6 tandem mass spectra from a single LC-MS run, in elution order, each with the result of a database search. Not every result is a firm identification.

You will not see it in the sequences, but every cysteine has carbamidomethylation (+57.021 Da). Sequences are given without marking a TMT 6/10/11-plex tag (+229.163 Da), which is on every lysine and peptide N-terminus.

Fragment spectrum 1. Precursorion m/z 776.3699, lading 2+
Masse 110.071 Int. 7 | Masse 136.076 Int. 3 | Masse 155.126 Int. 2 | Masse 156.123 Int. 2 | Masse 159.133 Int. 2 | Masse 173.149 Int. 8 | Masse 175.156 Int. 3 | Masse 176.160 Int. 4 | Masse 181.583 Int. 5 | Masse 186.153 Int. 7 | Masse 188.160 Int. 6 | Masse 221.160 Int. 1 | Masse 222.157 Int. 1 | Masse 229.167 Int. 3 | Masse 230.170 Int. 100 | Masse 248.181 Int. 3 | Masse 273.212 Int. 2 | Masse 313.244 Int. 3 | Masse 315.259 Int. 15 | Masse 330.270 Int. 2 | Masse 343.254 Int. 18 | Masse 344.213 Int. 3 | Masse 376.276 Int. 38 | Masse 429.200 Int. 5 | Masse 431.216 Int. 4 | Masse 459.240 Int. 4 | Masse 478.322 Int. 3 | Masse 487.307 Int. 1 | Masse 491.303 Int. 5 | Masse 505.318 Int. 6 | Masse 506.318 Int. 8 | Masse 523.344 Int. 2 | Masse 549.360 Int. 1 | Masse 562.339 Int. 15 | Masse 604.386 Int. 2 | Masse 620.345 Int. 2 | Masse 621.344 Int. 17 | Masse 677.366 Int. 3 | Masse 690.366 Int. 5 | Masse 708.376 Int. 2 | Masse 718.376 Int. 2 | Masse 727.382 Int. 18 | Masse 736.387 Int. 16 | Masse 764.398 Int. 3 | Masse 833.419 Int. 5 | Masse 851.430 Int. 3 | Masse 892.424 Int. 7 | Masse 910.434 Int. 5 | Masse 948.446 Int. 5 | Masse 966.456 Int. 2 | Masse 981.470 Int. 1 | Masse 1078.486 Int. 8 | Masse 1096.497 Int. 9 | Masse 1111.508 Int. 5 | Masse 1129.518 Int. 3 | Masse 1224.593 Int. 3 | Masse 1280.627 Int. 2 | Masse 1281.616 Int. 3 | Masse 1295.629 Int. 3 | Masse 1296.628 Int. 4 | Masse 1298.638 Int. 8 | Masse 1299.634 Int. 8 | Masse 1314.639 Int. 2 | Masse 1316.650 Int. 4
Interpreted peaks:
  376.276 y1 +K
  491.303 y2 +D
  562.339 y3 +A
  677.366 y4 +D
  764.398 y5 +S
  343.254 b1 +L
  506.318 b2 +Y
  621.344 b3 +D
  833.419 y6-H3PO4
  948.446 y7-H3PO4
  1111.508 y8-H3PO4
  690.366 b4-H3PO4
  892.424 b6-H3PO4
  1078.486 b8-H3PO4
  315.259 a1
  478.322 a2
  727.382 precursor-H3PO4^2
  136.076 immonium Y
  230.170 cleaved tag
Sequence: LYDS[Phospho]SDADK
Certainty: likely
Next best: LYDSS[Phospho]DADK, unlikely

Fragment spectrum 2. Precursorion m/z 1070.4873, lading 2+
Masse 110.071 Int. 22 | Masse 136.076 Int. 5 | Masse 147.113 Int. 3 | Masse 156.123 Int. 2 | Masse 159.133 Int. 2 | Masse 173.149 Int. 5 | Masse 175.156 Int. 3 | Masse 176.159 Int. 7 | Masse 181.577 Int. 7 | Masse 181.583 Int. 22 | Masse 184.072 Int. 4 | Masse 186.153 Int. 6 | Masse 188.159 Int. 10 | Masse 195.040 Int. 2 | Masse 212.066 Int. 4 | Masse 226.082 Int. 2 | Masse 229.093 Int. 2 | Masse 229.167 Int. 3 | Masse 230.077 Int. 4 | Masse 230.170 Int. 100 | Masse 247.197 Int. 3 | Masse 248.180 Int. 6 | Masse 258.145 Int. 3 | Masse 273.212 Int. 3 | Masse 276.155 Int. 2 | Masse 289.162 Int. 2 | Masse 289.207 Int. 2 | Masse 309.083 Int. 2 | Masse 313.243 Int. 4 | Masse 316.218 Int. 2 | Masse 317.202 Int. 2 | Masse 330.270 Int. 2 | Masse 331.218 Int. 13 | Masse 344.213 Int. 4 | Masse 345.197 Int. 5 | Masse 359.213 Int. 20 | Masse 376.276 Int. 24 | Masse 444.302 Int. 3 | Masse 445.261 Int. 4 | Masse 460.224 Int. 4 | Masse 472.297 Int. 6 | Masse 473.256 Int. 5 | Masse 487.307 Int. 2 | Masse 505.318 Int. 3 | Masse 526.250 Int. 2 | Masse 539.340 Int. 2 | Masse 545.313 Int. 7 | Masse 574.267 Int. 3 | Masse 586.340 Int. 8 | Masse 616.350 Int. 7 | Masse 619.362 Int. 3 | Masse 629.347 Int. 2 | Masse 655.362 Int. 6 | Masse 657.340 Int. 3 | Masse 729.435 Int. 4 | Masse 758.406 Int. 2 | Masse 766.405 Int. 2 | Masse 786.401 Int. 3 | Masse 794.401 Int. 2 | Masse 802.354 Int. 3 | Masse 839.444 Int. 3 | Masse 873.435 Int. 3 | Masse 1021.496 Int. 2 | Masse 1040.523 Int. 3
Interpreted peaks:
  376.276 y1 +K
  505.318 y2 +E
  619.362 y3 +N
  839.444 y5 +GY
  1040.523 y7 +SN
  359.213 b1 +E
  472.297 b2 +L
  586.340 b3 +N
  487.307 y2-H2O
  655.362 b4-H3PO4
  786.401 b5-H3PO4
  873.435 b6-H3PO4
  331.218 a1
  444.302 a2
  1021.496 precursor-H3PO4^2
  136.076 immonium Y
  230.170 cleaved tag
Sequence: ELNS[Phospho]MSESNGYNEK
Certainty: likely
Next best: ELNSMS[Phospho]ESNGYNEK, unlikely

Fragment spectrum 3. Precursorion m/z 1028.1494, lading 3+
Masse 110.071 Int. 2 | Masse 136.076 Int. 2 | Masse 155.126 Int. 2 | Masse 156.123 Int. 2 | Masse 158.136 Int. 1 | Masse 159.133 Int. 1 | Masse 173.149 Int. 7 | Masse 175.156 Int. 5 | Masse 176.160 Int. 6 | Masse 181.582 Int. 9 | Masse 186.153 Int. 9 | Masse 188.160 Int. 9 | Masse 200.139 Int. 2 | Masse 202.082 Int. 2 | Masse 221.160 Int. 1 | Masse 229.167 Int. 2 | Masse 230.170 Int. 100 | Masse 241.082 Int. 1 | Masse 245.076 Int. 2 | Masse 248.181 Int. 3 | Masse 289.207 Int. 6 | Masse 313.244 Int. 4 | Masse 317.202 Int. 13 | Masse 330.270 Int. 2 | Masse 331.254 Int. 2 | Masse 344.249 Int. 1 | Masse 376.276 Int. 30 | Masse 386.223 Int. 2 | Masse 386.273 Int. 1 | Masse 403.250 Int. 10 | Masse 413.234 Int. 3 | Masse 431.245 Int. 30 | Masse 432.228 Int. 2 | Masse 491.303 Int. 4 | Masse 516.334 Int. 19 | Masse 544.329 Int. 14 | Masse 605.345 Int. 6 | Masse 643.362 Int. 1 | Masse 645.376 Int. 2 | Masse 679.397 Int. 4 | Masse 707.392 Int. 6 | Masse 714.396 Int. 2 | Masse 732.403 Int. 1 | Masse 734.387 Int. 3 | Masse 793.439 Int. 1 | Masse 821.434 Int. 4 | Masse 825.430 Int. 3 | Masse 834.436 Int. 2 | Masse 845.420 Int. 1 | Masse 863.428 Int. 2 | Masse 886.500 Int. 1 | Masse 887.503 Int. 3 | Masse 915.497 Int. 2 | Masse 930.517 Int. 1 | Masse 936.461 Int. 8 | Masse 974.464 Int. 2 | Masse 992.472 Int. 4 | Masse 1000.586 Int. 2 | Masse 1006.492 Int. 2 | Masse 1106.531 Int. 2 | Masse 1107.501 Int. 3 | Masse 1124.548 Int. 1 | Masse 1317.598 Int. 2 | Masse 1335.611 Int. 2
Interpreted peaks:
  376.276 y1 +K
  491.303 y2 +D
  605.345 y3 +N
  734.387 y4 +E
  863.428 y5 +E
  992.472 y6 +E
  1107.501 y7 +D
  1335.611 y9 +EV
  317.202 b1 +S
  431.245 b2 +N
  544.329 b3 +I
  707.392 b4 +Y
  821.434 b5 +N
  936.461 b6 +D
  845.420 y5-H2O
  974.464 y6-H2O
  1317.598 y9-H2O
  413.234 b2-H2O
  1106.531 b8-H3PO4
  732.403 b9-H3PO4^2
  825.430 b11-H3PO4^2
  289.207 a1
  403.250 a2
  516.334 a3
  679.397 a4
  793.439 a5
  245.076 internal-DE
  645.376 internal-TKAD
  136.076 immonium Y
  230.170 cleaved tag
Sequence: SNIYNDS[Phospho]TKADEVDEEENDK
Certainty: likely
Next best: SNIYNDST[Phospho]KADEVDEEENDK, unlikely

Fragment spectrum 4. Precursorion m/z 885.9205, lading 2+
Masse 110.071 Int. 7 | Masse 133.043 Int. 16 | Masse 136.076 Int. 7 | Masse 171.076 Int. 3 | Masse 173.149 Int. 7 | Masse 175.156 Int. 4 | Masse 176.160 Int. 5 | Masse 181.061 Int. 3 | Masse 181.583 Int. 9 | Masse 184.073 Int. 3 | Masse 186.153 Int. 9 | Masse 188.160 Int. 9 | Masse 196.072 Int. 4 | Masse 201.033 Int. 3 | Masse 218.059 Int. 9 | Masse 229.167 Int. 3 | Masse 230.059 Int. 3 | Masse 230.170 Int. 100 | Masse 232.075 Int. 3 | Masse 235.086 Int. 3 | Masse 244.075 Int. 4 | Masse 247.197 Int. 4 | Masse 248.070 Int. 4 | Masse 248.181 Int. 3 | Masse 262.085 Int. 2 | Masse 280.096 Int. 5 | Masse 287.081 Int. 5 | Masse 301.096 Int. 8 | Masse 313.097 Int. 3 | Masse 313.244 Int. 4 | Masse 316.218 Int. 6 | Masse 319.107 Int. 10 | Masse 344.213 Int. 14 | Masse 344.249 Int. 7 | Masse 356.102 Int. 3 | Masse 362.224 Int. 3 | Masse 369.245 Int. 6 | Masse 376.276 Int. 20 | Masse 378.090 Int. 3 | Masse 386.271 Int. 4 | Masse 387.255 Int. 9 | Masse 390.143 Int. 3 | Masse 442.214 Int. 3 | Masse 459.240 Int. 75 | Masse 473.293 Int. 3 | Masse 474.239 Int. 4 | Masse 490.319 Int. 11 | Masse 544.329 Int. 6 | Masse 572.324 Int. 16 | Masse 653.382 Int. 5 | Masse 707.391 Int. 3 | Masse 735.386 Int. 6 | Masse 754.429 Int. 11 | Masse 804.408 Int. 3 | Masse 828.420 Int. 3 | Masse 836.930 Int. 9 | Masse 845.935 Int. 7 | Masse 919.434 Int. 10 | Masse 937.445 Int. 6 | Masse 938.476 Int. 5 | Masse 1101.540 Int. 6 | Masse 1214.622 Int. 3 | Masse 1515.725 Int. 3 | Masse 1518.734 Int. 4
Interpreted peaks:
  376.276 y1 +K
  490.319 y2 +N
  653.382 y3 +Y
  754.429 y4 +T
  344.213 b1 +N
  459.240 b2 +D
  572.324 b3 +I
  735.386 b4 +Y
  473.293 y2-NH3
  938.476 y6-H3PO4
  1101.540 y7-H3PO4
  1214.622 y8-H3PO4
  442.214 b2-NH3
  804.408 b5-H3PO4
  919.434 b6-H3PO4
  316.218 a1
  544.329 a3
  707.391 a4
  836.930 precursor-H3PO4^2
  136.076 immonium Y
  230.170 cleaved tag
Sequence: NDIYS[Phospho]DTYNK
Certainty: probable
Next best: NDIYSDT[Phospho]YNK, unlikely
Modifications: phosphorylation on S5
Matched intensity: 59%
Order taken from the database: S5-D6

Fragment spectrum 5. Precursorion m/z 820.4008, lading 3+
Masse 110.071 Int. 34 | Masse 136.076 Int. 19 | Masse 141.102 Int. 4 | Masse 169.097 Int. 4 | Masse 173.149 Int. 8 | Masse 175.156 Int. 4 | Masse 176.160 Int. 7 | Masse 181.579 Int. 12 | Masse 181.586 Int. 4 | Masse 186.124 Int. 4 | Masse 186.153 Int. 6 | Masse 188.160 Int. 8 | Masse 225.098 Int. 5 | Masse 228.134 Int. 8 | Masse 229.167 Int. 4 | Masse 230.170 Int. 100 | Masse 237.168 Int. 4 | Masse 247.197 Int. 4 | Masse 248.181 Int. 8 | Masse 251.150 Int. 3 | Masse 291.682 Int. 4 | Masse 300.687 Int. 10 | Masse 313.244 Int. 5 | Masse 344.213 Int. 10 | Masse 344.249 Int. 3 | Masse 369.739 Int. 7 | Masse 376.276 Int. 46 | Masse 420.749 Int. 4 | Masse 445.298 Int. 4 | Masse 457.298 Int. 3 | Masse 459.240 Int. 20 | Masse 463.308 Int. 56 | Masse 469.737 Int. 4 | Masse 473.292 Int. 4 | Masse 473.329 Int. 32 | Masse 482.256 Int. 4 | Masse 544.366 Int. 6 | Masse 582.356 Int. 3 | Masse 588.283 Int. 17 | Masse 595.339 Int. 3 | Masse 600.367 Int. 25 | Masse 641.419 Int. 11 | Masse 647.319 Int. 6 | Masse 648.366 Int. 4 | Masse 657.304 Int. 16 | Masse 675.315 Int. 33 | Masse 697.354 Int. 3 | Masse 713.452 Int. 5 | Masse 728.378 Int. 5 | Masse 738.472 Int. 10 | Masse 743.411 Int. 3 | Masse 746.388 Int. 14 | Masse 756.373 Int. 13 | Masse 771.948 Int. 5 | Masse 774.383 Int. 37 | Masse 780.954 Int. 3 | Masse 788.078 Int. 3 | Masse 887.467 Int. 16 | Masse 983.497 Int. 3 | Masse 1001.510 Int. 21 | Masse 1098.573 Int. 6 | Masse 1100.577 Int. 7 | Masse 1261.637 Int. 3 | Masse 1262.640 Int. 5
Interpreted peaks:
  376.276 y1 +K
  463.308 y2 +S
  600.367 y3 +H
  300.687 y3^2
  713.452 y4 +L
  344.213 b1 +N
  459.240 b2 +D
  588.283 b3 +E
  675.315 b4 +S
  774.383 b5 +V
  887.467 b6 +I
  1001.510 b7 +N
  1100.577 b8 +V
  445.298 y2-H2O
  582.356 y3-H2O
  291.682 y3-H2O^2
  1098.573 y8-H3PO4
  1261.637 y9-H3PO4
  657.304 b4-H2O
  756.373 b5-H2O
  983.497 b7-H2O
  647.319 a4
  746.388 a5
  225.098 internal-HS
  228.134 internal-IN
  251.150 internal-LH
  110.071 immonium H
  136.076 immonium Y
  230.170 cleaved tag
Sequence: NDESVINVYDS[Phospho]SNLHSK
Certainty: possible
Next best: NDESVINVYDSS[Phospho]NLHSK, unlikely

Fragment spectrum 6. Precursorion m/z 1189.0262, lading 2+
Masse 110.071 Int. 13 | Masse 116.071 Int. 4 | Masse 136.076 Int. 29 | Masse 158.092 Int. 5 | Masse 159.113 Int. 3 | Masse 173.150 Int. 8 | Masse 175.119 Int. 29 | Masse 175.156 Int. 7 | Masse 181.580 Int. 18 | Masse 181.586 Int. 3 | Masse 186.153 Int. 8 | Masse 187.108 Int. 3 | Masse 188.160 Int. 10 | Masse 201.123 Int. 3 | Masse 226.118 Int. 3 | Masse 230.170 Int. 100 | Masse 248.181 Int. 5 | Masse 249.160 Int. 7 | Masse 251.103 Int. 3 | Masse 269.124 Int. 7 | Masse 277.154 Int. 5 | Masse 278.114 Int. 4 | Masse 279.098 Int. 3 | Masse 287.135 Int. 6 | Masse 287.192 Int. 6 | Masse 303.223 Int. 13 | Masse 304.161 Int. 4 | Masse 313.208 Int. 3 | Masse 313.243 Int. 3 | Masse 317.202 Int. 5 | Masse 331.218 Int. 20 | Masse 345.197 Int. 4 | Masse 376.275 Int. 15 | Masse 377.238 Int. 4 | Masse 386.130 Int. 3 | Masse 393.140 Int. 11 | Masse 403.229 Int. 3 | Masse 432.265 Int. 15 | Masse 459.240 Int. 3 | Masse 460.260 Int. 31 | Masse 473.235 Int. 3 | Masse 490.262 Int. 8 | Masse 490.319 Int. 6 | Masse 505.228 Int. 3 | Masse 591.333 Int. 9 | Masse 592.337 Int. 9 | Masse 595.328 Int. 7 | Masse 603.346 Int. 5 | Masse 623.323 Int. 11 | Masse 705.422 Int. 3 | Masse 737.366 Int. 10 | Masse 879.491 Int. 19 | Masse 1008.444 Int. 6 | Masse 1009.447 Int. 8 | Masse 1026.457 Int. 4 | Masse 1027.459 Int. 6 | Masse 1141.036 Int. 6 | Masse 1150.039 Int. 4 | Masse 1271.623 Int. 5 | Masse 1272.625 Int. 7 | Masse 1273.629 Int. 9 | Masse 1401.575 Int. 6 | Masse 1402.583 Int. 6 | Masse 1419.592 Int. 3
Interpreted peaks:
  175.119 y1 +R
  304.161 y2 +E
  403.229 y3 +V
  490.262 y4 +S
  603.346 y5 +I
  879.491 y7 +YI
  1271.623 y10 +YND
  331.218 b1 +T
  460.260 b2 +E
  623.323 b3 +Y
  737.366 b4 +N
  158.092 y1-NH3
  287.135 y2-NH3
  473.235 y4-NH3
  1008.444 b7-H3PO4
  303.223 a1
  432.265 a2
  595.328 a3
  393.140 internal-DYN
  136.076 immonium Y
  230.170 cleaved tag
  1272.625 y10 M+1
  1273.629 y10 M+2
Sequence: TEYNSS[Phospho]DYNDYIISVER
Certainty: unlikely
Next best: TEYNS[Phospho]SDYNDYIISVER, unlikely; TEYNSSDY[Phospho]NDYIISVER, unlikely

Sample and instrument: The sample was sourced from Plasmodium falciparum 3D7. Sample conditions: strain: 3D7 DiCre PP7-HA:loxP; material: schizonts (saponin-lysed parasite pellet); medium: RPMI 1640 with Albumax II in human erythrocytes; extract: SMOAC phosphopeptide enrichment, basic reversed-phase fractionation; tmt channels: vehicle (DMSO) vs rapamycin-induced PP7 disruption, 5 each; fraction: fraction 4. Proteins were proteolysed with trypsin. The peptide ions were fragmented by HCD; the mass spectrometer was Orbitrap Eclipse.